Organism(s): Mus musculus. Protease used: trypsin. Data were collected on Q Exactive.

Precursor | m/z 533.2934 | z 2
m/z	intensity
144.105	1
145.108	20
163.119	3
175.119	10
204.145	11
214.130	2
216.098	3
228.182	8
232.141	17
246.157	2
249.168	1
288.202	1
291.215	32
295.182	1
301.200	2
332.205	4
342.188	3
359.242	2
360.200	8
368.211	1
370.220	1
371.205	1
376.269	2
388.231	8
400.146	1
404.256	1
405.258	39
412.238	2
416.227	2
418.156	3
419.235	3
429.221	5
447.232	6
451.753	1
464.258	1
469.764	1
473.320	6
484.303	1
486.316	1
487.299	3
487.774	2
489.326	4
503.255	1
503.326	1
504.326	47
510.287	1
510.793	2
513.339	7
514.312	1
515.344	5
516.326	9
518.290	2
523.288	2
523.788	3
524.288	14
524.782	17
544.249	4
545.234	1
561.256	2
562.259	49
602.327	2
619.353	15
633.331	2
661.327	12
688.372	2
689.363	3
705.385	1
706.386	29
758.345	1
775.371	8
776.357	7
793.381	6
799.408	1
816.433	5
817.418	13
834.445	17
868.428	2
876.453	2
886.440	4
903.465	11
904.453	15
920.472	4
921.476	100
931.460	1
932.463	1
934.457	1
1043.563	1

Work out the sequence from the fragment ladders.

With a charge of 2+, the precursor at m/z 533.2934 amounts to 1064.572 Da as a neutral molecule.

The y series goes from the C-terminus, and its starting value is water plus a proton (19.018):
y1 291.215: +272.197 = K(+144.10)
y2 405.258: +114.043 = N
y3 504.326: +99.068 = V
y4 619.353: +115.027 = D
y5 706.386: +87.033 = S
y6 834.445: +128.059 = Q
Step from the final y ion to the whole peptide (MH+): 231.13 = S with the terminal +144.10

b ions read from the N-terminal end; the starting point is a proton (1.007):
b1 232.141: +231.134 = S with the terminal +144.10
b2 360.200: +128.059 = Q
b3 447.232: +87.032 = S
b4 562.259: +115.027 = D
b5 661.327: +99.068 = V
b6 775.371: +114.044 = N
From the final b ion to the full peptide (MH+, water subtracted): 272.20 = K(+144.10)

The peptide that matches is [iTRAQ4plex]-SQSDVNK[iTRAQ4plex], with a calculated mass of 1064.571 Da.

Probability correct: 99%
Fragment annotation: b4 at 562.259; y3 at 504.326; y2 at 405.258; y1 at 291.215; y5 at 706.386; tag ion at 145.108; b1 at 232.141; y6 at 834.445; precursor-NH3^2+ at 524.782; y4 at 619.353; precursor-H2O^2+ at 524.288; y6-NH3 at 817.418; b5 at 661.327; a1 at 204.145; b2 at 360.200; y2-NH3 at 388.231; b6 at 775.371; b3 at 447.232; y6-H2O at 816.433; b3-H2O at 429.221; b4-H2O at 544.249; a2 at 332.205; QS internal at 216.098; y5-NH3 at 689.363; a3 at 419.235; y3-NH3 at 487.299; b2-H2O at 342.188; y4-NH3 at 602.327; a5 at 633.331; y5-H2O at 688.372; b4-NH3 at 545.234; y3-H2O at 486.316; b6-NH3 at 758.345